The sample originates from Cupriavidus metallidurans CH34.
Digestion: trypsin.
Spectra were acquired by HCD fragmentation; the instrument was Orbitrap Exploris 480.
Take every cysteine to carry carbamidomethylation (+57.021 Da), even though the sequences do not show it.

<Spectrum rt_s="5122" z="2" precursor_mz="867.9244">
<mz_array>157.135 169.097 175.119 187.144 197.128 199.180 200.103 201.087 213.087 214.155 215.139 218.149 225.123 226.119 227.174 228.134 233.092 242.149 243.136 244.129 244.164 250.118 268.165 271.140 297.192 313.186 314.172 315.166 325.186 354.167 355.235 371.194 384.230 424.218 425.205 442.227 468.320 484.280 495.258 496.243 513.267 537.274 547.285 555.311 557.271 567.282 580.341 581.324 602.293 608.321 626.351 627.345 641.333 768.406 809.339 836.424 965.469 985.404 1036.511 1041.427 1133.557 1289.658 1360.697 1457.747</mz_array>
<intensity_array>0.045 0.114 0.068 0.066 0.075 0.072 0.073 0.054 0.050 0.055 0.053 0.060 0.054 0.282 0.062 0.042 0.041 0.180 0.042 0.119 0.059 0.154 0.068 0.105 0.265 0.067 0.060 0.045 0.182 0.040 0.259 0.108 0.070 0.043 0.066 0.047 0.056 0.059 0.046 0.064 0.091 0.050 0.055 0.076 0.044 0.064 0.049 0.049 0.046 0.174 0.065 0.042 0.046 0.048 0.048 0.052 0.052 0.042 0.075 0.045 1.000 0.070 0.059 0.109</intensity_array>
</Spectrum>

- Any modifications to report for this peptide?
  No modifications to list.

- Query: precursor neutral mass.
  In daltons, 1733.834, from (m/z − 1.00728) × 2.

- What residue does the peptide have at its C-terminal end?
  R, that is, arginine.

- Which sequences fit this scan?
  NYPAGVPAEIDASQFR, very strong

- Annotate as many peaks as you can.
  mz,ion
175.119,y1
537.274,y4
608.321,y5
836.424,y7
965.469,y8
1036.511,y9
1133.557,y10
567.282,y10(2+)
1289.658,y12
1360.697,y13
1457.747,y14
602.293,b6
250.118,a2
226.119,int. PAG
228.134,int. AGV
268.165,int. VPA
314.172,int. AEI
325.186,int. PAGV